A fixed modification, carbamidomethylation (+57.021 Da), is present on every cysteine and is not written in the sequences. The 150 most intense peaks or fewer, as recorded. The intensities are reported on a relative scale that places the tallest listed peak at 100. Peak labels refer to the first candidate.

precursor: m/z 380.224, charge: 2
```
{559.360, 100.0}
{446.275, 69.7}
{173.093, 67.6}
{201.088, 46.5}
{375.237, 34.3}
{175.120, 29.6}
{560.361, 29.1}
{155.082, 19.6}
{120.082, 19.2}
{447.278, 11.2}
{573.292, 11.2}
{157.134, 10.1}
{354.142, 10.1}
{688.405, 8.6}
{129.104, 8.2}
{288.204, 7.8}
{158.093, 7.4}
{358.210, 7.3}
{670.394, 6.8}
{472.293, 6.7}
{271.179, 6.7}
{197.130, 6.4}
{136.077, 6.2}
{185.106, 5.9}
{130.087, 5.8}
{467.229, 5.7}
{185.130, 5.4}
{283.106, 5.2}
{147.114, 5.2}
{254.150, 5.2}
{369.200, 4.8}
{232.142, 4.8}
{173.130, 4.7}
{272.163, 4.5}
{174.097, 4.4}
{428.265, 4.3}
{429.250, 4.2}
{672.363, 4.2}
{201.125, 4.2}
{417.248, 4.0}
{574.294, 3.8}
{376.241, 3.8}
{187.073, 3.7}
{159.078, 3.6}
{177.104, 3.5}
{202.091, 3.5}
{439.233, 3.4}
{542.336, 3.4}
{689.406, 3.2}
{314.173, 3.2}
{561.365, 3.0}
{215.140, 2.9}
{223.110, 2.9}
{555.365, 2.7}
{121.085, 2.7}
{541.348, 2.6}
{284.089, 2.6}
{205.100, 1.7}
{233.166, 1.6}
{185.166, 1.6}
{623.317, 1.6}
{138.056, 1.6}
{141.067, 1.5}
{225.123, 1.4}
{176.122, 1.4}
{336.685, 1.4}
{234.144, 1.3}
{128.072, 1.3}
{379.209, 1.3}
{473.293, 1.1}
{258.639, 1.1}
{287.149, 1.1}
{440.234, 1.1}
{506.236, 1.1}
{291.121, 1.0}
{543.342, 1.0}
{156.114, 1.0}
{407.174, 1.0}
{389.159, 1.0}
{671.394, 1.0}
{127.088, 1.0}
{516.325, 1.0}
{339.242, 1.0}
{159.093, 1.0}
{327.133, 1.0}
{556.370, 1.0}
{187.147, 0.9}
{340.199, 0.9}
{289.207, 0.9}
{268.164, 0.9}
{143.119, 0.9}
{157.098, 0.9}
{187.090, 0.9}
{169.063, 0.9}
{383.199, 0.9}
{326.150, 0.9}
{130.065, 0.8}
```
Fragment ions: 141.067: AS-H2O internal; 157.134: LA-CO internal; 158.093: y1-NH3; 159.078: AS internal; 173.093: a2; 173.130: SL-CO internal; 174.097: a2 iso1; 175.120: y1; 176.122: y1 iso1; 185.130: LA internal; 201.088: b2; 201.125: SL internal; 202.091: b2 iso1; 254.150: LAS-H2O internal; 271.179: y2-NH3; 272.163: LAS internal; 288.204: y2; 289.207: y2 iso1; 314.173: b3; 358.210: y3-NH3; 375.237: y3; 376.241: y3 iso1; 428.265: y4-H2O; 429.250: y4-NH3; 446.275: y4; 447.278: y4 iso1; 541.348: y5-H2O; 542.336: y5-NH3; 543.342: y5-NH3 iso1; 559.360: y5; 560.361: y5 iso1; 561.365: y5 iso2; 670.394: y6-H2O; 671.394: y6-H2O iso1; 688.405: y6; 689.406: y6 iso1
Proposed sequence: AELASLR (70%) / AEIASLR (25%)
These differ only by I and L, which have the same mass.
Observed mass: 758.433 Da

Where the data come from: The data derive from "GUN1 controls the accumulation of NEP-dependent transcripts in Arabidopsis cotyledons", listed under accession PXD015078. Taxonomy: Arabidopsis thaliana. Digestion was done with trypsin. Data acquired on Q Exactive.